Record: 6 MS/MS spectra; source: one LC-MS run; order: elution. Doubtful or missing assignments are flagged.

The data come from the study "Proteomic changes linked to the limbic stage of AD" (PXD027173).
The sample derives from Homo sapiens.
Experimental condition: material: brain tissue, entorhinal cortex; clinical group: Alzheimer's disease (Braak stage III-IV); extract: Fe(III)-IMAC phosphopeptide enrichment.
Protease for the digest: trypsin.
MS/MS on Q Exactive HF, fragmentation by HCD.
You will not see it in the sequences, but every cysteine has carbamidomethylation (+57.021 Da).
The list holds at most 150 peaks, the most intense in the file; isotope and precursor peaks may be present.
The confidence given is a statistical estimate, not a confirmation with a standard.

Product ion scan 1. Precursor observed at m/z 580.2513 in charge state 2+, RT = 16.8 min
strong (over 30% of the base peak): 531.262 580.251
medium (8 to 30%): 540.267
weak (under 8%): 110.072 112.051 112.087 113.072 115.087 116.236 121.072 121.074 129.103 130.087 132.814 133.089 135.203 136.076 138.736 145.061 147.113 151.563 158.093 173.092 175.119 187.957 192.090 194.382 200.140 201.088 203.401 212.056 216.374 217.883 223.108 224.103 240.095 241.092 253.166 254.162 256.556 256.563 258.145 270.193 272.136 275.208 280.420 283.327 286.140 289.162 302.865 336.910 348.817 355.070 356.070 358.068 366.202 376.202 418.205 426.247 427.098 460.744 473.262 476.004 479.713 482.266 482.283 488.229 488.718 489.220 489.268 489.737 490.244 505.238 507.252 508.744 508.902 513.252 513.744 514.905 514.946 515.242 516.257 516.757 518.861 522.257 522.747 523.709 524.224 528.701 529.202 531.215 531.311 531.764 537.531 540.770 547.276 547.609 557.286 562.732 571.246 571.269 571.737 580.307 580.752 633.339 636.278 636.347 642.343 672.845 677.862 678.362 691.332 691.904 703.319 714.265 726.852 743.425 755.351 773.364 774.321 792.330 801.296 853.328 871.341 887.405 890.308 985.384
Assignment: LRS(ph)SMSENR, 50%; LRSS(ph)MSENR, 50%
Measured neutral mass: 1158.488 Da
Fragment assignments for the first candidate:
- 112.087: Imm-R-NH3
- 158.093: y1-NH3
- 175.119: y1
- 253.166: b2-NH3
- 270.193: b2
- 272.136: y2-NH3
- 289.162: y2
- 418.205: y3
- 426.247: b4-H3PO4
- 505.238: y4
- 523.709: y8(2+)
- 524.224: b4
- 531.262: precursor-H3PO4(2+)
- 531.764: precursor-H3PO4(2+) 13C
- 557.286: b5-H3PO4
- 571.246: precursor-H2O(2+)
- 571.737: precursor-NH3(2+)
- 580.251: precursor(2+)
- 580.752: precursor(2+) 13C
- 636.278: y5
- 773.364: b7-H3PO4
- 792.330: y7-H3PO4
- 853.328: b7-H2O
- 871.341: b7
- 887.405: b8-H3PO4
- 890.308: y7
- 985.384: b8

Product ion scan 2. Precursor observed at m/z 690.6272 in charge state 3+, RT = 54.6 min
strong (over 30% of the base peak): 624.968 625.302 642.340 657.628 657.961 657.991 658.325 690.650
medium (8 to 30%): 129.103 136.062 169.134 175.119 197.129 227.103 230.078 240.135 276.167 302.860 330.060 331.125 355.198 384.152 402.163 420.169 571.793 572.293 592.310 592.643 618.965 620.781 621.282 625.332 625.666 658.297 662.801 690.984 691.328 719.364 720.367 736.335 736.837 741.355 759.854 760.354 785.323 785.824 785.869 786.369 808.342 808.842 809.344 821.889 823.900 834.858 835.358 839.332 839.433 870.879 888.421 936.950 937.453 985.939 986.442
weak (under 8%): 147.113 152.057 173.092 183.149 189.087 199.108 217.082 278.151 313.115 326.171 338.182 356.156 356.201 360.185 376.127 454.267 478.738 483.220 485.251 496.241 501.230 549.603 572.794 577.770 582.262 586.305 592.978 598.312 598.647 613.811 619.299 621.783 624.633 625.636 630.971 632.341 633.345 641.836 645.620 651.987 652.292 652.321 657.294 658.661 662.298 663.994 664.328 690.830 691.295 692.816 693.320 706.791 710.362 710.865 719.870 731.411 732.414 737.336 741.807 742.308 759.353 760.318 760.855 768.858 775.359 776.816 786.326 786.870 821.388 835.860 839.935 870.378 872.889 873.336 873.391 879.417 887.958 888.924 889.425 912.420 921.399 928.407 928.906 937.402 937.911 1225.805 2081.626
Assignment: GGDTAVSACQIHS(ph)DSLDTR, 55%; GGDTAVSACQIHSDS(ph)LDTR, 40%
Measured neutral mass: 2068.860 Da
Fragment assignments for the first candidate:
- 175.119: y1
- 230.078: b3
- 276.167: y2
- 313.115: b4-H2O
- 331.125: b4
- 384.152: b5-H2O
- 402.163: b5
- 483.220: b6-H2O
- 501.230: b6
- 657.294: y11-H3PO4(2+)
- 692.816: y12-H3PO4(2+)
- 693.320: y12-H3PO4(2+) 13C
- 736.335: y13-H3PO4(2+)
- 736.837: y13-H3PO4(2+) 13C
- 737.336: y13-H3PO4(2+) 13C2
- 741.807: y12(2+)
- 742.308: y12(2+) 13C
- 775.359: y7-H3PO4
- 776.816: y13-NH3(2+)
- 785.323: y13(2+)
- 785.824: y13(2+) 13C
- 785.869: y14-H3PO4(2+)
- 786.326: y13(2+) 13C2
- 786.369: y14-H3PO4(2+) 13C
- 786.870: y14-H3PO4(2+) 13C2
- 821.388: y15-H3PO4(2+)
- 821.889: y15-H3PO4(2+) 13C
- 834.858: y14(2+)
- 835.358: y14(2+) 13C
- 835.860: y14(2+) 13C2
- 870.378: y15(2+)
- 870.879: y15(2+) 13C
- 873.336: y7
- 912.420: y8-H3PO4

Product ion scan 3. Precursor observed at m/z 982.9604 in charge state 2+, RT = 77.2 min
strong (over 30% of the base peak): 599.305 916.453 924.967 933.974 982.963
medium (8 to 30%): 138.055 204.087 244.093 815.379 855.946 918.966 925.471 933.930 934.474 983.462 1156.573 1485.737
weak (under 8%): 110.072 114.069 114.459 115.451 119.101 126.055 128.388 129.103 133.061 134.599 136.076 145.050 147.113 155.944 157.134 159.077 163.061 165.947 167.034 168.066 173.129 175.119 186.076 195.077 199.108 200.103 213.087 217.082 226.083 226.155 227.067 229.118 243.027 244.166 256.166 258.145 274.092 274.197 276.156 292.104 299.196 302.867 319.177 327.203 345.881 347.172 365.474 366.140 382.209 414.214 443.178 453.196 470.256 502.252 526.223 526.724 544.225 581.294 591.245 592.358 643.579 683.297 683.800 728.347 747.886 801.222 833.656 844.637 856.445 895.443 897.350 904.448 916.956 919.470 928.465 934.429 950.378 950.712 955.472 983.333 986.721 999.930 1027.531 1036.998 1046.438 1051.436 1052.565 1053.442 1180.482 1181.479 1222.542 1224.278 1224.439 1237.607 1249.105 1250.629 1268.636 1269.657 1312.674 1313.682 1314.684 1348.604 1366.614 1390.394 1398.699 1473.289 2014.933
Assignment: S(ph)SPKSEIEVISEPPEEK, 75%; SS(ph)PKSEIEVISEPPEEK, 25%
Measured neutral mass: 1963.906 Da
Fragment assignments for the first candidate:
- 129.103: y1-H2O
- 147.113: y1
- 217.082: internal SE
- 226.155: internal PK
- 229.118: internal EV
- 258.145: y2-H2O
- 276.156: y2
- 382.209: b4-H3PO4
- 453.196: internal EPPE
- 502.252: y4
- 581.294: y5-H2O
- 599.305: y5
- 728.347: y6
- 815.379: y7
- 855.946: y15(2+)
- 856.445: y15(2+) 13C
- 928.465: y8
- 933.974: precursor-H3PO4(2+)
- 934.474: precursor-H3PO4(2+) 13C
- 982.963: precursor(2+)
- 983.462: precursor(2+) 13C
- 1027.531: y9
- 1052.565: b10-H3PO4
- 1156.573: y10
- 1268.636: b12-H3PO4
- 1269.657: y11
- 1348.604: b12-H2O
- 1366.614: b12
- 1398.699: y12
- 1485.737: y13

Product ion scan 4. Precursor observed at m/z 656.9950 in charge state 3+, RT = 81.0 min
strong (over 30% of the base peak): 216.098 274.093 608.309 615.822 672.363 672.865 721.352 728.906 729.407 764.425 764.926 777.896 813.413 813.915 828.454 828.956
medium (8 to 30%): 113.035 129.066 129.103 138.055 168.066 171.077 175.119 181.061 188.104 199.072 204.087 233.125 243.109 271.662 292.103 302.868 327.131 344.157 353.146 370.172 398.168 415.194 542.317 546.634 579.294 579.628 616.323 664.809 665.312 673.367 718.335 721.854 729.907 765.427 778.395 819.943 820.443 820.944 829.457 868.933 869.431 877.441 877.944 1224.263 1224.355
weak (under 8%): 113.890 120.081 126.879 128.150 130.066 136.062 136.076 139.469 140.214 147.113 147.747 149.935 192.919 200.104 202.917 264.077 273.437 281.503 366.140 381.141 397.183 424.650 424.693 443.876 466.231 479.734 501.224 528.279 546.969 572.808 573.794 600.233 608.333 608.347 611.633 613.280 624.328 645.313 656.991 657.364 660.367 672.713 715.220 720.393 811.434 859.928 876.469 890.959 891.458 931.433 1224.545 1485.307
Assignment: TNQAILSQLYQS(ph)PNRR, 85%; TNQAILS(ph)QLYQSPNRR, 5%
Calculated mass: 1967.9578 Da; Mass error: +2.7 ppm; Intensity explained: 67%; Measured neutral mass: 1967.963 Da
Fragment assignments for the first candidate:
- 136.076: Imm-Y
- 175.119: y1
- 188.104: a2
- 199.072: b2-NH3
- 200.104: internal QA
- 216.098: b2
- 243.109: internal NQ
- 271.662: y4(2+)
- 327.131: b3-NH3
- 344.157: b3
- 397.183: b4-H2O
- 398.168: b4-NH3
- 415.194: b4
- 528.279: b5
- 542.317: y4
- 615.822: y10-H3PO4(2+)
- 616.323: y10-H3PO4(2+) 13C
- 656.991: precursor(3+)
- 664.809: y10(2+)
- 665.312: y10(2+) 13C
- 672.363: y11-H3PO4(2+)
- 672.865: y11-H3PO4(2+) 13C
- 673.367: y11-H3PO4(2+) 13C2
- 721.352: y11(2+)
- 721.854: y11(2+) 13C
- 728.906: y12-H3PO4(2+)
- 729.407: y12-H3PO4(2+) 13C
- 729.907: y12-H3PO4(2+) 13C2
- 764.425: y13-H3PO4(2+)
- 764.926: y13-H3PO4(2+) 13C
- 765.427: y13-H3PO4(2+) 13C2
- 777.896: y12(2+)
- 778.395: y12(2+) 13C
- 813.413: y13(2+)
- 813.915: y13(2+) 13C
- 828.454: y14-H3PO4(2+)
- 828.956: y14-H3PO4(2+) 13C
- 829.457: y14-H3PO4(2+) 13C2
- 868.933: y14-NH3(2+)
- 869.431: y14-NH3(2+) 13C
- 877.441: y14(2+)
- 877.944: y14(2+) 13C
- 1224.545: y9-NH3

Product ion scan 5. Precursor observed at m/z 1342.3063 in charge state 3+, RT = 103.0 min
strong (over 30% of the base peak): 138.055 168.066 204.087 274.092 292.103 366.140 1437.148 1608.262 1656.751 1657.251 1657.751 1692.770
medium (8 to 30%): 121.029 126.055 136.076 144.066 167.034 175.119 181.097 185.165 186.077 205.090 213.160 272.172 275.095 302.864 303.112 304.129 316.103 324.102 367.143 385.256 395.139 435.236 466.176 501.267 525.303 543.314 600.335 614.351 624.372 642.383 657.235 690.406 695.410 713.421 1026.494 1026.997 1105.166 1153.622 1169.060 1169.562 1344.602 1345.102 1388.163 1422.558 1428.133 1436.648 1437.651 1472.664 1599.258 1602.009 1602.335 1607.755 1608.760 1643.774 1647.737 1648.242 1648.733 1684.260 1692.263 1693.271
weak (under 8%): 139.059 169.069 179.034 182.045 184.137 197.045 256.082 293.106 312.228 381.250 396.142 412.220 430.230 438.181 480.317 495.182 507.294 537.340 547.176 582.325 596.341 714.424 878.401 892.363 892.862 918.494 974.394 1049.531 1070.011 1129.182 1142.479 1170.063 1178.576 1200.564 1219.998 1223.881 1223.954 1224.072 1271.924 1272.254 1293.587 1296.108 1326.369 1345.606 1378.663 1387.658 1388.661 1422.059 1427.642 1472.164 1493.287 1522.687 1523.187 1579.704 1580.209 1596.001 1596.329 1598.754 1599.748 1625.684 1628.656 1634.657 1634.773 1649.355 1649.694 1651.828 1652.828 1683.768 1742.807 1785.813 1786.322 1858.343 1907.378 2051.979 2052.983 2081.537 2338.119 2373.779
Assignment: IVVGSSVAPGNTAPSPSS(ph)PTSPTSDATTSLEMNNPHAIPR, 70%; IVVGSSVAPGNTAPSPS(ph)SPTSPTSDATTSLEMNNPHAIPR, 15%; IVVGSSVAPGNTAPS(ph)PSSPTSPTSDATTSLEMNNPHAIPR, 10%
Measured neutral mass: 4023.897 Da
Fragment assignments for the first candidate:
- 175.119: y1
- 185.165: a2
- 213.160: b2
- 272.172: y2
- 312.228: b3
- 385.256: y3
- 525.303: b6-H2O
- 543.314: b6
- 624.372: b7-H2O
- 642.383: b7
- 690.406: y6
- 695.410: b8-H2O
- 713.421: b8
- 714.424: b8 13C
- 918.494: y8
- 1026.494: y19(2+)
- 1026.997: y19(2+) 13C
- 1049.531: y9
- 1070.011: y20(2+)
- 1153.622: b13
- 1169.060: y22(2+)
- 1169.562: y22(2+) 13C
- 1170.063: y22(2+) 13C2
- 1178.576: y10
- 1344.602: y25(2+)
- 1345.102: y25(2+) 13C
- 1345.606: y25(2+) 13C2
- 1387.658: y27-H3PO4(2+)
- 1388.163: y27-H3PO4(2+) 13C
- 1388.661: y27-H3PO4(2+) 13C2
- 1427.642: y27-H2O(2+)
- 1428.133: y27-H2O(2+) 13C
- 1436.648: y27(2+)
- 1437.148: y27(2+) 13C
- 1437.651: y27(2+) 13C2
- 1472.164: y28(2+)
- 1472.664: y28(2+) 13C
- 1522.687: y29(2+)
- 1523.187: y29(2+) 13C
- 1579.704: y30(2+)
- 1580.209: y30(2+) 13C
- 1607.755: y32-H3PO4(2+)
- 1608.262: y32-H3PO4(2+) 13C
- 1608.760: y32-H3PO4(2+) 13C2
- 1647.737: y32-H2O(2+)
- 1648.242: y32-NH3(2+)
- 1648.733: y32-NH3(2+) 13C
- 1651.828: y15
- 1652.828: y15 13C
- 1656.751: y32(2+)
- 1657.251: y32(2+) 13C
- 1657.751: y32(2+) 13C2
- 1692.263: y33(2+)
- 2051.979: y19
- 2052.983: y19 13C

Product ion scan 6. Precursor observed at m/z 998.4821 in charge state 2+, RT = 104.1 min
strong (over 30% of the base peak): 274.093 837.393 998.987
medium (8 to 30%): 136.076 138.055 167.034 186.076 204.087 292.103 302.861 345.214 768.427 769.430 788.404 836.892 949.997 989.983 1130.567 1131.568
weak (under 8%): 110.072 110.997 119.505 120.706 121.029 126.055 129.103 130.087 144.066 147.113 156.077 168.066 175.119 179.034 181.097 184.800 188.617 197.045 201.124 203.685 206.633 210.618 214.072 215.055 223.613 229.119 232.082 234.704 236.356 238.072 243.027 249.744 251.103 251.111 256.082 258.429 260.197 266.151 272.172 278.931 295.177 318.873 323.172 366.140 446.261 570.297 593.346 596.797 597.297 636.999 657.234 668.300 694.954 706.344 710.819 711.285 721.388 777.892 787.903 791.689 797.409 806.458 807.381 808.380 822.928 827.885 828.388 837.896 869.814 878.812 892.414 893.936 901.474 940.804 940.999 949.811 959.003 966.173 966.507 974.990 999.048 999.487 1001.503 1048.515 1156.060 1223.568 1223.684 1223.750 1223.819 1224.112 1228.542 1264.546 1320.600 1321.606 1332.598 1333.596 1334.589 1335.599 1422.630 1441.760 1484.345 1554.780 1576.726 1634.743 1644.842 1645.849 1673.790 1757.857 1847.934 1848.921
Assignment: (pyro)-QVLPPGTSHFT(ph)PPQTPTK, 55%; (pyro)-QVLPPGTS(ph)HFTPPQTPTK, 30%
Measured neutral mass: 1994.950 Da
Fragment assignments for the first candidate:
- 110.072: Imm-H
- 129.103: y1-H2O
- 130.087: y1-NH3
- 147.113: y1
- 345.214: y3
- 446.261: y4
- 768.427: y7
- 769.430: y7 13C
- 787.903: y15-H3PO4(2+)
- 827.885: y15-H2O(2+)
- 836.892: y15(2+)
- 1130.567: b11-H3PO4
- 1228.542: b11
- 1320.600: y11
- 1321.606: y11 13C